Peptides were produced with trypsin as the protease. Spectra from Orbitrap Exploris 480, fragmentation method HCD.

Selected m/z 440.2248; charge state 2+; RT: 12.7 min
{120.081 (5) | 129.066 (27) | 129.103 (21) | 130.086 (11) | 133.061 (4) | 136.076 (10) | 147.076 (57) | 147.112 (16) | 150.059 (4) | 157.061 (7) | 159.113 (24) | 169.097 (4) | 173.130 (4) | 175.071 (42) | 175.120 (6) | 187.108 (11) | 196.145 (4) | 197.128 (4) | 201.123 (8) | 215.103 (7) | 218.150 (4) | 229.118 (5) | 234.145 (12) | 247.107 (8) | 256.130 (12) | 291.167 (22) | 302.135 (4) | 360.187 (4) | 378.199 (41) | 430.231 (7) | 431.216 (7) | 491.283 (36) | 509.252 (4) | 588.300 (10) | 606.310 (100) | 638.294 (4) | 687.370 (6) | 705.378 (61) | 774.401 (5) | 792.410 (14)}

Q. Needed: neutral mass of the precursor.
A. 878.435 Da, obtained as 2 × (m/z − 1.00728).

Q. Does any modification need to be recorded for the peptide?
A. None.

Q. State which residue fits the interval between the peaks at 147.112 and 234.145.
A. The spacing comes out at 87.033. That corresponds to serine (S), residue mass 87.032.

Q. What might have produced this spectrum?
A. SSVDLSGSK [almost certain, 99%]

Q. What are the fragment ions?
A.
m/z 147.112: y1
m/z 234.145: y2
m/z 291.167: y3
m/z 378.199: y4
m/z 491.283: y5
m/z 606.310: y6
m/z 705.378: y7
m/z 792.410: y8
m/z 175.071: b2
m/z 129.103: y1-H2O
m/z 130.086: y1-NH3
m/z 360.187: y4-H2O
m/z 588.300: y6-H2O
m/z 687.370: y7-H2O
m/z 774.401: y8-H2O
m/z 157.061: b2-H2O
m/z 256.130: b3-H2O
m/z 147.076: a2
m/z 431.216: p-H2O 2+
m/z 159.113: internal SV-CO
m/z 169.097: internal SV-H2O
m/z 173.130: internal LS-CO
m/z 187.108: internal SV
m/z 201.123: internal LS
m/z 215.103: internal VD
m/z 229.118: internal DL
m/z 302.135: internal SVD